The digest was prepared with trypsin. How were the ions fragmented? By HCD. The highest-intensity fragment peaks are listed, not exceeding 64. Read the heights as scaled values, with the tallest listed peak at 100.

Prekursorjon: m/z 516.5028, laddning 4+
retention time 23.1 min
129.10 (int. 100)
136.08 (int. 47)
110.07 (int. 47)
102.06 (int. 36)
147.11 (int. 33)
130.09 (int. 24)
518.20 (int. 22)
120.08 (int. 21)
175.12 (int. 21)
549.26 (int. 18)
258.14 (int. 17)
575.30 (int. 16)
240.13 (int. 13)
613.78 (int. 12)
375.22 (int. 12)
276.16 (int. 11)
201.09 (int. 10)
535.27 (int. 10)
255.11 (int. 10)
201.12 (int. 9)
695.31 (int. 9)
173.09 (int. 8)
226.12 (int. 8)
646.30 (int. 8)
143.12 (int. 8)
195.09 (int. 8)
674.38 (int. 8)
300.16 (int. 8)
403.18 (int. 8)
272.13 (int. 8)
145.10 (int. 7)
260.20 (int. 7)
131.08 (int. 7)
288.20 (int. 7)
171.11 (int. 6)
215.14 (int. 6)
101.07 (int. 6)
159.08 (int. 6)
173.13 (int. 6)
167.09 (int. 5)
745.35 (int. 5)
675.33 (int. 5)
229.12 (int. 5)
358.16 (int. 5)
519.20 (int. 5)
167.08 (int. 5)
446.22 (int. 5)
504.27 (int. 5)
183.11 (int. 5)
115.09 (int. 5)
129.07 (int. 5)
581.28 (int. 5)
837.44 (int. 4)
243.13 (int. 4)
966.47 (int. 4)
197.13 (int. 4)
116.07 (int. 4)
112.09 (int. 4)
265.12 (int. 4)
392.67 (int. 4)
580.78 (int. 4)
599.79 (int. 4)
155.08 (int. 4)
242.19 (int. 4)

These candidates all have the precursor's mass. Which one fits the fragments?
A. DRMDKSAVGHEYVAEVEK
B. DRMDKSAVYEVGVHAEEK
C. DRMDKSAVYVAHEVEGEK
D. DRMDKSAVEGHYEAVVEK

A, DRMDKSAVGHEYVAEVEK. Matched b and y ions per candidate: 16 for A, 7 for B, 8 for C and 12 for D.

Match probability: 0.99
Assigned peaks: 102.06 -> imm. E | 110.07 -> imm. H | 112.09 -> imm. R-NH3 | 129.10 -> y1-H2O | 130.09 -> y1-NH3 | 131.08 -> internal SA-CO | 136.08 -> imm. Y | 143.12 -> internal AV-CO | 147.11 -> y1 | 159.08 -> internal SA | 167.09 -> internal GH-CO | 171.11 -> internal AV | 173.09 -> internal AE-CO | 195.09 -> internal GH | 201.09 -> internal AE | 201.12 -> internal EV-CO | 229.12 -> internal EV | 255.11 -> b2-NH3 | 258.14 -> y2-H2O | 272.13 -> b2 | 276.16 -> y2 | 300.16 -> internal VAE | 358.16 -> b6-H2O^2 | 375.22 -> y3 | 403.18 -> b3 | 504.27 -> y4 | 518.20 -> b4 | 549.26 -> b10^2 | 575.30 -> y5 | 580.78 -> y10^2 | 613.78 -> b11^2 | 646.30 -> b5 | 674.38 -> y6 | 695.31 -> b12^2 | 837.44 -> y7 | 966.47 -> y8